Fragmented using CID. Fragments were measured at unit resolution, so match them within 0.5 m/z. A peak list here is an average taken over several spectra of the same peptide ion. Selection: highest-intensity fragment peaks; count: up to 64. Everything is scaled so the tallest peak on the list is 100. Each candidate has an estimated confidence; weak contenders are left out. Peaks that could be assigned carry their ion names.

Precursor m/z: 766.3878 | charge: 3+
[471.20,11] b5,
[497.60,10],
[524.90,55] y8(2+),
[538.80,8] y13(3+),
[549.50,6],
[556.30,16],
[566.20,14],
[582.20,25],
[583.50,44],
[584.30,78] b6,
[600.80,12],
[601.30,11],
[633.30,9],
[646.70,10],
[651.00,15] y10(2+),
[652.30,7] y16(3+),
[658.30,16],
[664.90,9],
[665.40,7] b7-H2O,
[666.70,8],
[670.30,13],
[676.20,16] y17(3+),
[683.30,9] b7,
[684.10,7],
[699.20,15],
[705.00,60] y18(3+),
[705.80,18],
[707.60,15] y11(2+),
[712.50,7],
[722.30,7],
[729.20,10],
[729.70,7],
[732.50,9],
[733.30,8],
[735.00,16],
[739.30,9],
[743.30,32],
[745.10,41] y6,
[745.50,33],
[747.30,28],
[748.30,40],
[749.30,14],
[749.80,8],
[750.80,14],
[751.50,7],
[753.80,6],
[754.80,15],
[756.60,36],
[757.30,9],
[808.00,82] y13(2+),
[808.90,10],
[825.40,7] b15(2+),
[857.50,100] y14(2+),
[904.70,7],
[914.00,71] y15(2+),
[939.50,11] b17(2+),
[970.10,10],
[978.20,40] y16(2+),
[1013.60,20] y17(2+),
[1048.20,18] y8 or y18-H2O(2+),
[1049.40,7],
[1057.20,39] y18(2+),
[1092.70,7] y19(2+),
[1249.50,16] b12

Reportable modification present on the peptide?
Yes. Modification entry: oxidation on M13.

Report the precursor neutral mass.
2296.142 Da [(m/z − 1.00728) × 3].

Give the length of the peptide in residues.
Its length is 20 residues.

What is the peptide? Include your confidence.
{"LASAQLVSNLHDM(ox)RPLDMNR": "90%", "LASAQLVSNLHDMRPLDM(ox)NR": "5%"}
The fragments leave the site open.

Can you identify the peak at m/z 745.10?
At m/z 745.10: y6, corresponding to the last 6 residues (PLDMNR), charge 1+.